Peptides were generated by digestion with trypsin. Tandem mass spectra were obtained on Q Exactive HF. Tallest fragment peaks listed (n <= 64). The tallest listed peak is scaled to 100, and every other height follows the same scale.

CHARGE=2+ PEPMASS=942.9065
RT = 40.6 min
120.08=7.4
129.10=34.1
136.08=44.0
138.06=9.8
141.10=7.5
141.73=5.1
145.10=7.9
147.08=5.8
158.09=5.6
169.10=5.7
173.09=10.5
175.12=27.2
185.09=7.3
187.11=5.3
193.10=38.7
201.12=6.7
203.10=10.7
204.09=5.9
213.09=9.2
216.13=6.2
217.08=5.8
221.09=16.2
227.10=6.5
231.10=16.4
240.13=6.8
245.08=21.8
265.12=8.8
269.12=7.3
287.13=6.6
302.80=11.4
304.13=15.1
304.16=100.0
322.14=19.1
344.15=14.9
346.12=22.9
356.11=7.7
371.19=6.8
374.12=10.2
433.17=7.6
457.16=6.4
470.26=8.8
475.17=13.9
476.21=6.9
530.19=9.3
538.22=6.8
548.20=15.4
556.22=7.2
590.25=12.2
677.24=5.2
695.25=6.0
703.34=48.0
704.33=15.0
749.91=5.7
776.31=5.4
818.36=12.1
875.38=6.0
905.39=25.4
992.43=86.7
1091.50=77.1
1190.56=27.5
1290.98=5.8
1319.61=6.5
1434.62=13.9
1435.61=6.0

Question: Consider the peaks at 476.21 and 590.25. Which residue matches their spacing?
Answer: Taking the difference yields 114.04, in agreement with asparagine (N), residue mass 114.04.

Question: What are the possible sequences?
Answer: GYTEDEVVSSDLNGDER, probability 0.99

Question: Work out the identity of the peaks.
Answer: 136.08 immonium Y; 158.09 y1-NH3; 169.10 VS-H2O internal; 175.12 y1; 187.11 VS internal; 193.10 a2; 203.10 TE-CO internal; 213.09 TE-H2O internal; 217.08 ED-CO internal; 221.09 b2; 231.10 TE internal; 245.08 ED internal; 265.12 YT internal; 287.13 y2-NH3; 304.13 b3-H2O; 304.16 y2; 322.14 b3; 344.15 DEV internal; 346.12 TED internal; 356.11 EDE-H2O internal; 374.12 EDE internal; 433.17 b4-H2O; 475.17 TEDE internal; 476.21 y4; 548.20 b5-H2O; 590.25 y5; 677.24 b6-H2O; 695.25 b6; 703.34 y6; 776.31 b7-H2O; 818.36 y7; 875.38 b8-H2O; 905.39 y8; 992.43 y9; 1091.50 y10; 1190.56 y11; 1319.61 y12; 1434.62 y13

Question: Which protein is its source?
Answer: Glyceraldehyde-3-phosphate dehydrogenase (ALT_6123, A0AAN4PME7, Aspergillus lentulus), residues 276 to 292; the same sequence is also encoded elsewhere (other genes: 1).

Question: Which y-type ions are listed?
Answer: y1, y2, y4, y5, y6, y7, y8, y9, y10, y11, y12 and y13.

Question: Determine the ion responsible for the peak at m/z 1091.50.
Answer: m/z 1091.50 represents y10, namely the last 10 residues (VSSDLNGDER), charge 1+.